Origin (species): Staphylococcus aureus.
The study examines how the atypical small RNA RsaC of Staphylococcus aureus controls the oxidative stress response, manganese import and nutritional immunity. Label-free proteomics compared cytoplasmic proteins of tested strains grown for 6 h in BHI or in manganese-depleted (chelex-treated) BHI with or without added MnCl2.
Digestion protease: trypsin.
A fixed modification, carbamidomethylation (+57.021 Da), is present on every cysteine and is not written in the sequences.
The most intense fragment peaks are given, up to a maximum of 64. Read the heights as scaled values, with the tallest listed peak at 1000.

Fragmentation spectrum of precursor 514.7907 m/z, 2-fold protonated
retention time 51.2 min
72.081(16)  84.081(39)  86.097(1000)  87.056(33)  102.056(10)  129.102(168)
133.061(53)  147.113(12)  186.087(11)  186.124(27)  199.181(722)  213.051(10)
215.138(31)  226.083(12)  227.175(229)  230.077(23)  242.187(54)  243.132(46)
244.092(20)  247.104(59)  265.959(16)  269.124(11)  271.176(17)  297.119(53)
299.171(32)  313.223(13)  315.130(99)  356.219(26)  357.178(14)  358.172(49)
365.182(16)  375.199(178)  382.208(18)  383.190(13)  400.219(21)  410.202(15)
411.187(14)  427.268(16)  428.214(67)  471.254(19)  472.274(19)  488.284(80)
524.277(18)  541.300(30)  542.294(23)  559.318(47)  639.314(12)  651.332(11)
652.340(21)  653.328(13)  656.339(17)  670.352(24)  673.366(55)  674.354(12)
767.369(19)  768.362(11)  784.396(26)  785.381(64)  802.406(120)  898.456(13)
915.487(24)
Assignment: IIENALKNN (prob. 99%)
Molecular formula: C44H77N13O15 | Theoretical neutral mass: 1027.5662 Da | Mass error: +0.6 ppm | Share of listed intensity explained: 87% | Measured neutral mass: 1027.567 Da | Stretches of unproven order: none
Fragment ions: y_1 at 133.061; y_2 at 247.104; y_3 at 375.199; y_4 at 488.284; y_5 at 559.318; y_6 at 673.366; y_7 at 802.406; y_8 at 915.487; b_2 at 227.175; b_3 at 356.219; b_5 at 541.300; y_2-NH3 at 230.077; y_3-NH3 at 358.172; y_4-NH3 at 471.254; y_5-NH3 at 542.294; y_6-NH3 at 656.339; y_7-H2O at 784.396; y_7-NH3 at 785.381; y_8-NH3 at 898.456; b_5-NH3 at 524.277; a_2 at 199.181; int(NA) at 186.087; int(IE-CO) at 215.138; int(EN-H2O) at 226.083; int(LK) at 242.187; int(IE) at 243.132; int(EN) at 244.092; int(ENA-H2O) at 297.119; int(NAL) at 299.171; int(ALK) at 313.223; int(ENA) at 315.130; int(IEN) at 357.178; int(NALK) at 427.268; int(IENA) at 428.214; K-NH3 immonium at 84.081; L/I immonium at 86.097; N immonium at 87.056; E immonium at 102.056